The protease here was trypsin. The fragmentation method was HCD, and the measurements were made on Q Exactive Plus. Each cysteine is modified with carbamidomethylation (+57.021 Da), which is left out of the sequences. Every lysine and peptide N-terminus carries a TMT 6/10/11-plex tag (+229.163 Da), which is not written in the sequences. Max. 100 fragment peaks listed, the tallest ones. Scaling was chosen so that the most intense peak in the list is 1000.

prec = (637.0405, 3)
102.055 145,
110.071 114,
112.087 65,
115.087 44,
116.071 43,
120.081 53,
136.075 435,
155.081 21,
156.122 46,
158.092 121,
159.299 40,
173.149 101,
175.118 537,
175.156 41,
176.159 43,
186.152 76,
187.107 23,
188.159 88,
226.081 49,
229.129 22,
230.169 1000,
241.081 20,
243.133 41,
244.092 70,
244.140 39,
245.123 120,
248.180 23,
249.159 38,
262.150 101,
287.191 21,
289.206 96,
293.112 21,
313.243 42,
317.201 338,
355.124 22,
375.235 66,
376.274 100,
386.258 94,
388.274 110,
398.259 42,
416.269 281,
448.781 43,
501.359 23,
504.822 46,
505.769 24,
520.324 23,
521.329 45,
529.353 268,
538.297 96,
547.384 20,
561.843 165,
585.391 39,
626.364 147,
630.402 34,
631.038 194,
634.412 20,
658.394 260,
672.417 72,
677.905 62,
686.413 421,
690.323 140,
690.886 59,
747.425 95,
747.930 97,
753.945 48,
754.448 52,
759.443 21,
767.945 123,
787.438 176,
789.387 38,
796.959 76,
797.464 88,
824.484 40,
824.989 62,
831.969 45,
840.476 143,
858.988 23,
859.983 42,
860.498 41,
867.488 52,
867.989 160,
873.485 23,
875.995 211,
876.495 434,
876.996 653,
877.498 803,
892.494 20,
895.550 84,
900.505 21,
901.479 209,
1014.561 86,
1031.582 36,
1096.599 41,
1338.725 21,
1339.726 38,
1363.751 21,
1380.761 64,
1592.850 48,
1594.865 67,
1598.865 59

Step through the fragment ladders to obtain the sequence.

Precursor record: m/z 637.0405 | charge 3+ | neutral mass 1908.100 Da.

The y series goes from the C-terminus, and its starting value is water plus a proton (19.018):
y1 175.118: +156.100 = R
y2 262.150: +87.032 = S
y3 375.235: +113.085 = L/I
y4 538.297: +163.062 = Y
y5 895.550: +357.253 = K(+229.16)
y 1380.761: +485.211 = a gap of unknown composition
The last y ion falls 528.35 short of MH+, which corresponds to a gap that fits L/I + W, after taking off the terminal +229.16 (order open)

With a proton (1.007) as the starting point, the b ladder from the N-terminus reads:
b1 317.201: +316.194 = S with the terminal +229.16
b2 416.269: +99.068 = V
b3 529.353: +113.084 = L/I
b4 658.394: +129.041 = E
b5 787.438: +129.044 = E
b6 901.479: +114.041 = N
b7 1014.561: +113.082 = L/I

Answer: the peptide is SVIEENIKYISR, with calculated mass 1908.109 Da. Note that the steps do not separate L from I.

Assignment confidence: 99%
Annotated peaks: 230.169 (cleaved tag), 175.118 (y1), 136.075 (imm Y), 686.413 (b8²⁺), 317.201 (b1), 416.269 (b2), 529.353 (b3), 658.394 (b4), 901.479 (b6), 631.038 (precursor-H2O³⁺), 787.438 (b5), 561.843 (y7²⁺), 626.364 (y8²⁺), 102.055 (imm E), 767.945 (b9²⁺), 158.092 (y1-NH3), 245.123 (y2-NH3), 388.274 (a2), 262.150 (y2), 747.930 (y10²⁺ 13C), 538.297 (y4), 289.206 (a1), 747.425 (y10²⁺), 797.464 (y11²⁺ 13C), 1014.561 (b7), 895.550 (y5), 796.959 (y11²⁺), 244.092 (int. EN), 375.235 (y3), 112.087 (imm R-NH3), 1380.761 (y9), 677.905 (b8-NH3²⁺), 824.989 (b10²⁺ 13C), 690.886 (y9²⁺), 226.081 (int. EN-H2O), 504.822 (y6²⁺), 521.329 (int. KY), 398.259 (b2-H2O), 243.133 (int. IE), 824.484 (b10²⁺), 244.140 (y2-H2O), 585.391 (int. NIK), 630.402 (a4), 873.485 (a6), 501.359 (a3), 759.443 (a5), 634.412 (int. IKY)